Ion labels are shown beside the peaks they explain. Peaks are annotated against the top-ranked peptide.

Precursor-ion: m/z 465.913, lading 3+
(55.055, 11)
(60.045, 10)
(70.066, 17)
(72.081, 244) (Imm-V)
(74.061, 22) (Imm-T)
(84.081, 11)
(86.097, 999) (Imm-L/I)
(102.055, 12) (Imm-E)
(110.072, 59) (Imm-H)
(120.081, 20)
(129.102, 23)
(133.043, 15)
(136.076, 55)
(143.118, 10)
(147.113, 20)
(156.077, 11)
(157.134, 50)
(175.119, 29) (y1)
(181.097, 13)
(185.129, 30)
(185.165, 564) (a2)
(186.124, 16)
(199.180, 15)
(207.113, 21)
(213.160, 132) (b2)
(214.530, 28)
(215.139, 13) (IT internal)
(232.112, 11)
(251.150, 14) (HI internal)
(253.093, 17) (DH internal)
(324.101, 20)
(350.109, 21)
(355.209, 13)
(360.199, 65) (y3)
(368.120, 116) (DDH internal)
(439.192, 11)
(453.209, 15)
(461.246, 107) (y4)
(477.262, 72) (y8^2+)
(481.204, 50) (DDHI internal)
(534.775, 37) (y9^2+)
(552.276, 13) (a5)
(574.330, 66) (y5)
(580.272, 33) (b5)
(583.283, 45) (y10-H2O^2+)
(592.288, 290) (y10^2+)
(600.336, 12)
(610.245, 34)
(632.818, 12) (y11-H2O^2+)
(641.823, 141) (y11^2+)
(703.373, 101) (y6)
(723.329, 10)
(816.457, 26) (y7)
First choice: LVDDHIEITGQR - 0.99
Modified residues: none
Formula: C59H98N18O21
Explained intensity: 86%
Backbone bonds with an ion: 10 of 11
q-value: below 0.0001
Protein match: Isomerase YbhE (CNAG_02655, J9VKT1)
Organism: Cryptococcus neoformans

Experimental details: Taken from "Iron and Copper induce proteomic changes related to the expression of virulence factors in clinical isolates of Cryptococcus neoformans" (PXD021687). The analysed material came from Cryptococcus neoformans VNI. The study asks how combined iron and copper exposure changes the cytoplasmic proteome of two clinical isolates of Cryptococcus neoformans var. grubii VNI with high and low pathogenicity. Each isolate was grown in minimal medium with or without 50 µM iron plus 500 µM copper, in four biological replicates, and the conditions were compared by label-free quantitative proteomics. Sample details: strain: clinical isolate 2807 (VNI); material: cytoplasmic protein extract of yeast cells; medium: minimal medium. The proteins were cleaved with trypsin. Mass spectrometer used: Q Exactive HF.